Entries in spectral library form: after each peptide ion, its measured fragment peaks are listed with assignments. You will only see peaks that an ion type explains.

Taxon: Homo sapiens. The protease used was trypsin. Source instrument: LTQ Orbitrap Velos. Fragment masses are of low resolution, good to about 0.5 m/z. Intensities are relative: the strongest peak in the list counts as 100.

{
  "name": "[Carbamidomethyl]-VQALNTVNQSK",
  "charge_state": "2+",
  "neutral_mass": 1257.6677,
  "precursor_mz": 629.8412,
  "mzs": [1113.63, 1112.68, 1102.66, 1085.67, 1026.68, 1025.73, 997.62, 975.65, 974.65, 957.68, 956.60, 904.59, 903.60, 886.54, 885.58, 869.61, 791.63, 790.52, 783.59, 772.50, 765.46, 684.48, 676.45, 666.50, 583.42, 575.44, 477.31, 476.35, 469.35, 459.35, 441.36, 362.37, 356.31, 288.36, 285.18, 234.27],
  "intensities": [9, 12, 8, 8, 4, 7, 4, 21, 100, 13, 10, 11, 34, 9, 4, 5, 12, 53, 7, 12, 12, 10, 18, 9, 11, 22, 8, 27, 14, 5, 5, 5, 38, 5, 36, 4],
  "ann": ["b10 iso1", "b10", "y10", "y10-NH3", "b9 iso1", "b9", "a9", "y9 iso1", "y9", "y9-NH3", "y9-H2O", "y8 iso1", "y8", "y8-NH3", "y8-H2O", "a8", "y7 iso1", "y7", "b7", "y7-H2O", "b7-H2O", "b6", "y6", "b6-H2O", "b5", "y5", "y4 iso1", "y4", "b4", "y4-NH3", "a4", "y3", "b3", "y5^2+", "b2", "y2"]
}
Chance of being right: 90%

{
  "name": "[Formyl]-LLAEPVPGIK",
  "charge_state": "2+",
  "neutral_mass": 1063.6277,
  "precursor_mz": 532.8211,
  "mzs": [918.73, 811.61, 810.53, 740.68, 739.53, 652.34, 651.46, 623.50, 610.43, 552.39, 462.34, 455.23, 437.35, 414.35, 405.73, 326.26, 255.21],
  "intensities": [8, 1, 11, 2, 26, 2, 19, 2, 100, 2, 3, 30, 3, 26, 2, 25, 15],
  "ann": ["b9", "y8 iso1", "y8", "y7 iso1", "y7", "b6 iso1", "b6", "a6", "y6", "b5", "y9^2+", "b4", "b4-H2O", "y4", "y8^2+", "b3", "b2"]
}
Chance of being right: 90%